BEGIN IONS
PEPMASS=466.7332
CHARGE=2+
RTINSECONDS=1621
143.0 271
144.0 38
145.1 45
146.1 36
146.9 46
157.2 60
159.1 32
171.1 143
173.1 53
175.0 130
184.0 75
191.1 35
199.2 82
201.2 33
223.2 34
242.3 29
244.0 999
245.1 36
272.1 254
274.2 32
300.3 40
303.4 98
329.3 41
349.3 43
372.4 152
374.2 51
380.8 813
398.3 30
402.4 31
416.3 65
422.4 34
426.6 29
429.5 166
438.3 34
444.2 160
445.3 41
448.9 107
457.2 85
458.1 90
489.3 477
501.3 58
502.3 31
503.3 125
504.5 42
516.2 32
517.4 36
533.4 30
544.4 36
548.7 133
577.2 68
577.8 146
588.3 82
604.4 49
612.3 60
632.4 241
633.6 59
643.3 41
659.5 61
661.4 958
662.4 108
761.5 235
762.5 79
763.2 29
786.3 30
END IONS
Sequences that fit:
  (cam)-DVGDWRK - moderate, 80%
  D(cam)VGDWRK - very low, 10%
The peaks do not settle the modification site.
Protein: Troponin I, fast skeletal muscle (Tnni2, P13412); Protein positions: 157-163; Protein's organism: Mus musculus; Neutral mass: 931.452 Da
Assigned peaks for the first candidate: a2 at 244.0, y5 at 661.4, y6^2+ at 380.8, y3 at 489.3, b2 at 272.1, b4 at 444.2, y5 iso1 at 662.4, y2 at 303.4, prec-18^2+ at 458.1, b5-18 at 612.3, b1 at 173.1, y4 at 604.4, a1 at 145.1, b4 iso1 at 445.3, y5-18 at 643.3, imm(W) at 159.1, b6 at 786.3

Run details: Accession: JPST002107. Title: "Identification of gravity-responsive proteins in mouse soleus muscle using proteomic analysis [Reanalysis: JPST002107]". Taxon: Mus musculus. Soleus muscle proteins, apparently split into soluble and insoluble fractions, tryptic digestion, LC-MS/MS data-dependent acquisition on LTQ Orbitrap Elite; Mascot search against UniProt, 1% FDR; label-free quantification in Progenesis. Proteins were subjected to digestion with trypsin. Acquisition details: instrument LTQ Orbitrap Elite, fragmentation CID. Fragment m/z values are accurate only to about 0.5.